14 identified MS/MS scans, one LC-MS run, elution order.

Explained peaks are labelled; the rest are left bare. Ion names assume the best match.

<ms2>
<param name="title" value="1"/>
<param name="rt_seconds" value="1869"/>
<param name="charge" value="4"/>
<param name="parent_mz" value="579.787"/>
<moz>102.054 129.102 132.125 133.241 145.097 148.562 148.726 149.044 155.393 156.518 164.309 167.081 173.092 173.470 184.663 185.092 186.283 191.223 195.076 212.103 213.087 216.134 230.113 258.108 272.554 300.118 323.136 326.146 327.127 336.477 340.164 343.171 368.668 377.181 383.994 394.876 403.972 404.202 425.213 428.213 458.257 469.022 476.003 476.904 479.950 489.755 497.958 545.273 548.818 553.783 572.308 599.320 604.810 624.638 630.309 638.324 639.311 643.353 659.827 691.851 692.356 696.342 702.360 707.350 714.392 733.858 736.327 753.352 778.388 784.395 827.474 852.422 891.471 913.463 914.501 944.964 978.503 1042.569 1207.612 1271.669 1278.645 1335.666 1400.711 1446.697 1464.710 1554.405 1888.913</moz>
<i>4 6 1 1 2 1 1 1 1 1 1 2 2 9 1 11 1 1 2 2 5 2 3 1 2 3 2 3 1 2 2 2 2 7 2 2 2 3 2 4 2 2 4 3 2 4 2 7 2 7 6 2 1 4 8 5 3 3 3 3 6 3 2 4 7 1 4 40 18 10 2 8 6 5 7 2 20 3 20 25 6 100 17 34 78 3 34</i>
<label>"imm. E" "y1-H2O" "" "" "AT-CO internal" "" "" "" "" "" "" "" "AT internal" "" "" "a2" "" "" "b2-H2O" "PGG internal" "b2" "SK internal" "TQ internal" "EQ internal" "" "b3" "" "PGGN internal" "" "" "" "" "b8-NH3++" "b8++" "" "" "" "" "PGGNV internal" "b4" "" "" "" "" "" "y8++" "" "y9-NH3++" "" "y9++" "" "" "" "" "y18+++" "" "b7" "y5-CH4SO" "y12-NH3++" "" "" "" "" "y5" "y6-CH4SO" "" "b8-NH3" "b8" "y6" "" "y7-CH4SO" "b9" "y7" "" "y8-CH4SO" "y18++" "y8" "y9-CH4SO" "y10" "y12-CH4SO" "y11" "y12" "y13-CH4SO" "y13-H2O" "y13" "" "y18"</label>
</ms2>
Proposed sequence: DPSKPGGNVEGATQSLAEQM[Oxidation]RK
How sure: 0.99
Neutral mass: 2315.119 Da
Order taken from the database: D1-P2, P5-G7, E18-K22

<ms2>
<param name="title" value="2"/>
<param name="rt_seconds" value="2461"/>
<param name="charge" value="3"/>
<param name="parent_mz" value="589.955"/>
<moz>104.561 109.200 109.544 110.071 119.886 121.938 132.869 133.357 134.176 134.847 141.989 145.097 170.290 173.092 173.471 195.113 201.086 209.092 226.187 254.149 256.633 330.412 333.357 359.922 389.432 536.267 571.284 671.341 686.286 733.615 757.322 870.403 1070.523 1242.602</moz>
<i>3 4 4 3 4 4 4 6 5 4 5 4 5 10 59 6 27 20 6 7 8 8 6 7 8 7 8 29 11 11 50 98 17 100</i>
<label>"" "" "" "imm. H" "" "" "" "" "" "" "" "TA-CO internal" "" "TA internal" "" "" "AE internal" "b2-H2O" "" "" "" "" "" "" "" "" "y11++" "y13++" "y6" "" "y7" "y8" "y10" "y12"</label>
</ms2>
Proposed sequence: EPAEVTATVLASRDDHG
How sure: 0.90
Neutral mass: 1766.843 Da
Order taken from the database: E1-E4, T8-V9, S12-G17

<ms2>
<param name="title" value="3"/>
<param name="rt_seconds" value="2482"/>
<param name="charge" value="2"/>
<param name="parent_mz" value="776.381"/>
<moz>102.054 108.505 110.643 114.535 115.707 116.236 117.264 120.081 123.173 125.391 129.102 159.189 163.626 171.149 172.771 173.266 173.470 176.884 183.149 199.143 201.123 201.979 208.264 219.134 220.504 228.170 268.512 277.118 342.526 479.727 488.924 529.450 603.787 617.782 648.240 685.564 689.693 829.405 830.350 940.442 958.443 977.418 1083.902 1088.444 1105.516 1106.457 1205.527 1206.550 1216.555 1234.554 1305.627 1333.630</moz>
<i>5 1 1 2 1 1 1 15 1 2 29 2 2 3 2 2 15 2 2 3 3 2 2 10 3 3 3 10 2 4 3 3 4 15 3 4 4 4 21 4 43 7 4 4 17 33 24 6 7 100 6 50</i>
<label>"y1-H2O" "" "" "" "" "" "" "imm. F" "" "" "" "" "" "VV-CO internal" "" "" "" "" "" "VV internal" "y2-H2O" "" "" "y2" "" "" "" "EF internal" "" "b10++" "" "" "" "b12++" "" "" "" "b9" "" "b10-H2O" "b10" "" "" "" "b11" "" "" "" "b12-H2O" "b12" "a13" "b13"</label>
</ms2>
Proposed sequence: KPPSSGTSSEFEVVT
How sure: 0.90
Neutral mass: 1550.747 Da
Order taken from the database: K1-S9, V14-T15

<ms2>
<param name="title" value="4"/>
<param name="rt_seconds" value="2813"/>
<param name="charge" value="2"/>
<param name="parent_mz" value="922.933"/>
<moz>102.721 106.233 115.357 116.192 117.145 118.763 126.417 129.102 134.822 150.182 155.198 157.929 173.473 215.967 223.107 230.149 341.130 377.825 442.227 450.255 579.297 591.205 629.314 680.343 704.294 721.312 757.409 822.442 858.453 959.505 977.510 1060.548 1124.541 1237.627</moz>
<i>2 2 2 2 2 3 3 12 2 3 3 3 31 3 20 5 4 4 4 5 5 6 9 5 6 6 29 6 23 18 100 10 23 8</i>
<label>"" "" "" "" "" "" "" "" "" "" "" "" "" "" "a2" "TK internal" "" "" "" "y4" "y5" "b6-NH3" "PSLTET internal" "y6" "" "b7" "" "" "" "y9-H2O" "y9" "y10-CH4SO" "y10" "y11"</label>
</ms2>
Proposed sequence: SYGNDALM[Oxidation]PSLTETKTT
How sure: 0.90
Neutral mass: 1843.851 Da
Order taken from the database: S1-A6, P9-L11, T14-T17

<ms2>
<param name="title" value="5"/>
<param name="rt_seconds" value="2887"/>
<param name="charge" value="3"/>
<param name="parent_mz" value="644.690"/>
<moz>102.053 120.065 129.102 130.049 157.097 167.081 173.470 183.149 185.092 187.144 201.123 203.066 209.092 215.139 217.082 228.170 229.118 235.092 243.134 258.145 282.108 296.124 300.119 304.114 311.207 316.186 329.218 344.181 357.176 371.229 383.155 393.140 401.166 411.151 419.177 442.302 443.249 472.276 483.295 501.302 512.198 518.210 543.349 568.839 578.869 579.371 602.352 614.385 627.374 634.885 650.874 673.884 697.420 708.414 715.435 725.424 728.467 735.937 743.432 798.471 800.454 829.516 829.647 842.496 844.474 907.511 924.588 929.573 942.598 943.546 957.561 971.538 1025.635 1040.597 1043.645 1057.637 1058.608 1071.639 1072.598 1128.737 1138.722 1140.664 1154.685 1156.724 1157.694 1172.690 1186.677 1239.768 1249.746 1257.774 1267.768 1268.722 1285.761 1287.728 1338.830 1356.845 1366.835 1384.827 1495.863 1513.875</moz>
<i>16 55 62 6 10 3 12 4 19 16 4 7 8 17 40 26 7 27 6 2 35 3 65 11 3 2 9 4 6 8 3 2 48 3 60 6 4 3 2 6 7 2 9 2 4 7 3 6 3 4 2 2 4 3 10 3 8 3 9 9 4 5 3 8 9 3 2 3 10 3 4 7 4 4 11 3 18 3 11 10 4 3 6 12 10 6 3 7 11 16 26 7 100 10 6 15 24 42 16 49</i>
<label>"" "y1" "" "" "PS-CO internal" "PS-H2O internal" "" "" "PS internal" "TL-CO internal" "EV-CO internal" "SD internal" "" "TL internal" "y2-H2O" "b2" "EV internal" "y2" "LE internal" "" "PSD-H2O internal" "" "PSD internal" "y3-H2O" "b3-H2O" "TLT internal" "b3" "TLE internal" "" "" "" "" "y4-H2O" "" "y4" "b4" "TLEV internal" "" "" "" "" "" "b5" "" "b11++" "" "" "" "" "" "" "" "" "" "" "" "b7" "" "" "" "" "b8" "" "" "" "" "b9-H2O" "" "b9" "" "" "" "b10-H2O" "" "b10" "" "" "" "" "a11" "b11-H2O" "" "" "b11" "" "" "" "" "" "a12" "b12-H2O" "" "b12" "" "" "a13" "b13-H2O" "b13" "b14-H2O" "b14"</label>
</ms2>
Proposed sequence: VKTLTGKTITLEVEPSDT
How sure: 0.99
Neutral mass: 1931.048 Da
Order taken from the database: V1-K2, G6-K7, P15-S16

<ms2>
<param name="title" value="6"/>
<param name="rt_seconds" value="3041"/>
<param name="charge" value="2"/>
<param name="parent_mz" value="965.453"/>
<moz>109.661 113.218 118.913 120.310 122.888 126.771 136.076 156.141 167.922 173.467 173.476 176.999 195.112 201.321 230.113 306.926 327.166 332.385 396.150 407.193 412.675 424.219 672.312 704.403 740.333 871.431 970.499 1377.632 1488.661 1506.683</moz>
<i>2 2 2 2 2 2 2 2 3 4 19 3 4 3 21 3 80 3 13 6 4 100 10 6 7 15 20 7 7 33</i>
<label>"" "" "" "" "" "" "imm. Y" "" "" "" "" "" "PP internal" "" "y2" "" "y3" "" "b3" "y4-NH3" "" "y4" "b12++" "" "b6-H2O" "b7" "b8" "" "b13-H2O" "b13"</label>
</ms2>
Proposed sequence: [Acetyl]-SHEKSFLVSGDNYPPPN
How sure: 0.90
Neutral mass: 1928.891 Da
Order taken from the database: S1-E3, K4-L7, S9-N12, P16-N17

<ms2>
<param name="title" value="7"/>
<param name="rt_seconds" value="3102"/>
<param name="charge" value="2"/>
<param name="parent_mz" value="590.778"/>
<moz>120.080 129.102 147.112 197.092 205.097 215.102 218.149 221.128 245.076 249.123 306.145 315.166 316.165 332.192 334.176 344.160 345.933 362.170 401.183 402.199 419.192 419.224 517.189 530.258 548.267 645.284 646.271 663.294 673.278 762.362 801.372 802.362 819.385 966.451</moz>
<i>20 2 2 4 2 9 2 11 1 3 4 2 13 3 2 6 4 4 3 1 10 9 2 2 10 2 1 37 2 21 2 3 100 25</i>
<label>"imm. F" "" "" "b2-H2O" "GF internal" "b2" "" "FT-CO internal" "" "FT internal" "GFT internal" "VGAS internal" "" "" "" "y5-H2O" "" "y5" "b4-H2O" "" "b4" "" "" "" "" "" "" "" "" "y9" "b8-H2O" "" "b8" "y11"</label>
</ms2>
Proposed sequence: VDGFTAEVGASGA
How sure: 0.90
Neutral mass: 1179.541 Da
Order taken from the database: V1-D2, G3-F4, T5-V8, G9-A13

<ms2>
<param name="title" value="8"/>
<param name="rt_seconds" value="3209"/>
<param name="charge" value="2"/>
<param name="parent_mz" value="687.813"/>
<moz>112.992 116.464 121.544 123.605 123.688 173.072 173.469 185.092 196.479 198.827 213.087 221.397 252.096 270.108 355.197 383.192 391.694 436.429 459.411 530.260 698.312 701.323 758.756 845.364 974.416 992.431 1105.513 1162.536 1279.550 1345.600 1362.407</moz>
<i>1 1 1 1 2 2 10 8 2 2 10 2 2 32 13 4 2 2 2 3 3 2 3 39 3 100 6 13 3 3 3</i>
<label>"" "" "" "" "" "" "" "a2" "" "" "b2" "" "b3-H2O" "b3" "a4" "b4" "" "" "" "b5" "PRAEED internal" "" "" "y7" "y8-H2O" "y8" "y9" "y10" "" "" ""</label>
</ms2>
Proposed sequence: DPGIFPRAEEDE
How sure: 0.90
Neutral mass: 1373.611 Da
Order taken from the database: D1-P2, P6-E12

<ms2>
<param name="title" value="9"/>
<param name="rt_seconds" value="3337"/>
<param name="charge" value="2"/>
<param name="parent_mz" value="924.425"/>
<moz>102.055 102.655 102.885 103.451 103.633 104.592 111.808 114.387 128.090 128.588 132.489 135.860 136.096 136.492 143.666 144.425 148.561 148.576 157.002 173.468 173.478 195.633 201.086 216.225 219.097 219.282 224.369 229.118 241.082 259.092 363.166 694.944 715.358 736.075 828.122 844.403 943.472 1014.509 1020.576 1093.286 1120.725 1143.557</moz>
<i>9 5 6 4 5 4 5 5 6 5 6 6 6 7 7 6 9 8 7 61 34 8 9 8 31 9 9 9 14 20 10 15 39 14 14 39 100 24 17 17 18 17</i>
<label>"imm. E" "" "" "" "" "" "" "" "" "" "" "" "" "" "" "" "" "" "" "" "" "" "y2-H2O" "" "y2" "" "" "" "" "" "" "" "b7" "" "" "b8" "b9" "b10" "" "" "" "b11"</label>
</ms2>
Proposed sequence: GSEDKVVEVAEEEEVAE
How sure: 0.90
Neutral mass: 1846.835 Da
Order taken from the database: G1-V7, E12-V15, A16-E17

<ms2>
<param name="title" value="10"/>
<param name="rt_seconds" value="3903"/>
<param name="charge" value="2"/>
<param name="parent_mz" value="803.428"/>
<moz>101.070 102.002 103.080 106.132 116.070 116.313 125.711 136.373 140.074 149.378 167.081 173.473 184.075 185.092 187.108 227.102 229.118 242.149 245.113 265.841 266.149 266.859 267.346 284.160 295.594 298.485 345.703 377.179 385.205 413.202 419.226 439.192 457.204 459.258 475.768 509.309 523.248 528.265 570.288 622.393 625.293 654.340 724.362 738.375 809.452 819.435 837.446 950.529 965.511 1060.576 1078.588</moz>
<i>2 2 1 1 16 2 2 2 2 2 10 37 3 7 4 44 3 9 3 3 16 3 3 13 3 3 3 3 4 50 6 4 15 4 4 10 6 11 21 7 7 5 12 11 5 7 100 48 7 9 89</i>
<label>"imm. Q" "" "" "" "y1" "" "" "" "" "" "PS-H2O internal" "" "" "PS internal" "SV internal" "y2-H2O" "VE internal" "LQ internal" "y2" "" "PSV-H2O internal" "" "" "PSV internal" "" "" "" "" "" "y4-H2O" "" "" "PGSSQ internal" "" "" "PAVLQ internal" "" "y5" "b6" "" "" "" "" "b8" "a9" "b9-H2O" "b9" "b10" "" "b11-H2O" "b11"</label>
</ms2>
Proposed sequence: LPGSSQPAVLQPSVEP
How sure: 0.90
Neutral mass: 1604.841 Da
Order taken from the database: L1-Q6, P7-A8, P12-V14

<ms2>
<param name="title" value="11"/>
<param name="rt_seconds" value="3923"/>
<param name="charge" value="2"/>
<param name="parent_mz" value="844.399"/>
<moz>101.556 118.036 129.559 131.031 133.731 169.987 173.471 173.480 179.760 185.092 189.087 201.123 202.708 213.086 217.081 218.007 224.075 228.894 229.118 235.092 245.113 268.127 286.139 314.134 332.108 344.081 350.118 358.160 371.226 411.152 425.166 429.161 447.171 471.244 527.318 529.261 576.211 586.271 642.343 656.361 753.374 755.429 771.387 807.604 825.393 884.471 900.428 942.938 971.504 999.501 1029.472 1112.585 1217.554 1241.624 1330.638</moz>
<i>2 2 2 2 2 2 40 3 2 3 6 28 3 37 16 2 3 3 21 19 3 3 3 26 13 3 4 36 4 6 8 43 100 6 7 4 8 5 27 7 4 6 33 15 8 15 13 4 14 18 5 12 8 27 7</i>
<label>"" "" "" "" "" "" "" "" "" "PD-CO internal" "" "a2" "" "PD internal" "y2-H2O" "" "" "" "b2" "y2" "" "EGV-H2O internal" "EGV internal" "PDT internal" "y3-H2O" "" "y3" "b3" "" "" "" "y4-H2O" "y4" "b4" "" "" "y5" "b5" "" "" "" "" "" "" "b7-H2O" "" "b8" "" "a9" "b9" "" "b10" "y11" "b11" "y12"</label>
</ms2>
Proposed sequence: DLEIDKEGVIEPDTD
How sure: 0.99
Neutral mass: 1686.783 Da
Order taken from the database: D1-L2, K6-G8, T14-D15

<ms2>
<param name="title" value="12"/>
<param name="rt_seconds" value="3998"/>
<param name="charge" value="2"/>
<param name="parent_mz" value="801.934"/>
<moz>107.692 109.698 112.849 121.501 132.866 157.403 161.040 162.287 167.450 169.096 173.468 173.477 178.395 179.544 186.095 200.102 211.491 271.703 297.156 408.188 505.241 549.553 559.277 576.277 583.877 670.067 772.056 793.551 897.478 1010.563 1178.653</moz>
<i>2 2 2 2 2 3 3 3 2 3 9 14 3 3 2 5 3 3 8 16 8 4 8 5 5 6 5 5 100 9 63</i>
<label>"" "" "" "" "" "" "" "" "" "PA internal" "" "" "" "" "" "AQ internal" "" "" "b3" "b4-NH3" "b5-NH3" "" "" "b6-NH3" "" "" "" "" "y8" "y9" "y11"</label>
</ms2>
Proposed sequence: QPAQPALPIQPEGTR
How sure: 0.90
Neutral mass: 1601.853 Da
Order taken from the database: Q1-A3, P5-A6, P8-R15

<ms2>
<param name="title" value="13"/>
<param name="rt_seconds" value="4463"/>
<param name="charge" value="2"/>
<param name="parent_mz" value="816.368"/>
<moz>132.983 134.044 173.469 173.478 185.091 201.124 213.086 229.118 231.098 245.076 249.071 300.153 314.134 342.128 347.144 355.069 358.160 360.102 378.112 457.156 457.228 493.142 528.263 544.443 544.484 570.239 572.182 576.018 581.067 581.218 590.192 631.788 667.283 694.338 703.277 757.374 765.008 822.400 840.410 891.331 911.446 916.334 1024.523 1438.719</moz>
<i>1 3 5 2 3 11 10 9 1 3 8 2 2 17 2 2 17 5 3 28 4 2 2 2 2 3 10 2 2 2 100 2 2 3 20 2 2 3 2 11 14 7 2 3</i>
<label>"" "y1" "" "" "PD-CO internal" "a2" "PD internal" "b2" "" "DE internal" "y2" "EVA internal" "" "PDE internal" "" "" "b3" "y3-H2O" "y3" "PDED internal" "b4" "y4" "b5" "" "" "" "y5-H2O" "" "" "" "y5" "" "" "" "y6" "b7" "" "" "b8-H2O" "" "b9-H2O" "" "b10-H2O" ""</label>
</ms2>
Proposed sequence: DLEVAQTTALPDEDD
How sure: 0.99
Neutral mass: 1630.721 Da
Order taken from the database: D1-L2, Q6-T7, T8-A9

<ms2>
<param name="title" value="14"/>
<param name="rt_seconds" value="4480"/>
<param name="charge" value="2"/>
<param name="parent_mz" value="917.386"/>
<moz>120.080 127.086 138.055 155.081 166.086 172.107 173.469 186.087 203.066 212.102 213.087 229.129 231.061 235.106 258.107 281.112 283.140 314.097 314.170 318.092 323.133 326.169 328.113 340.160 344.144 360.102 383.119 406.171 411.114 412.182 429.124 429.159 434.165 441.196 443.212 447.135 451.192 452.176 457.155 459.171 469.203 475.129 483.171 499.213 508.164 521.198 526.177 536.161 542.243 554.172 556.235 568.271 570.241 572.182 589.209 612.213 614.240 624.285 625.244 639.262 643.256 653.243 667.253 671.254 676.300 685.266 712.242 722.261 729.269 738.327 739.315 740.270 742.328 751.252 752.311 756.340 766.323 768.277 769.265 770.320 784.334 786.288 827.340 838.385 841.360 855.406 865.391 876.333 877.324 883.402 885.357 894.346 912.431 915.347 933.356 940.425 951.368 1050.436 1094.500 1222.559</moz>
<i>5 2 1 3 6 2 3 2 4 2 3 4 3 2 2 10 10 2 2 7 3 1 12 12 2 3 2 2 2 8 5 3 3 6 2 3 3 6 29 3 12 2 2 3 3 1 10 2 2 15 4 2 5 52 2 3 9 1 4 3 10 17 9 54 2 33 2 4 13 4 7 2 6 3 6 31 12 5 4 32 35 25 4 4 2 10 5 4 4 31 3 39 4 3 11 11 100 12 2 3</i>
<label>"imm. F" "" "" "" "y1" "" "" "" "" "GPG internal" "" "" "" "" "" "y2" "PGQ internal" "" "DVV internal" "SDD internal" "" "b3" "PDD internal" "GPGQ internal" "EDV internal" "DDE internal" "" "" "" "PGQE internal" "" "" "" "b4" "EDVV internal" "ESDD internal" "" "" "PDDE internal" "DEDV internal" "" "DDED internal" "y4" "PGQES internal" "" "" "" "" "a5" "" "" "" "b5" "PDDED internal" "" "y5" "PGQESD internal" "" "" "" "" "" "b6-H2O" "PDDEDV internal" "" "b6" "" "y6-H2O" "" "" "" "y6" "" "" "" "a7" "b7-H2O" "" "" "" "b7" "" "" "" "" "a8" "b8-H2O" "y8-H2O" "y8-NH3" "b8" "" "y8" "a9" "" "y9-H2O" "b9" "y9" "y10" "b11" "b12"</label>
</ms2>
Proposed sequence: LPDDEDVVGPGQESDDF
How sure: 0.99
Neutral mass: 1832.757 Da
Order taken from the database: L1-D3, P10-G11, S14-D15

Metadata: This sample is of Homo sapiens origin. Experimental condition: material: B lymphoblastoid cells (EBV-transformed), HLA-DQ8 immunopurified peptides; extract: anti-HLA-DQ immunoaffinity, acid elution. Digestion enzyme: none used. Recorded on Orbitrap Fusion.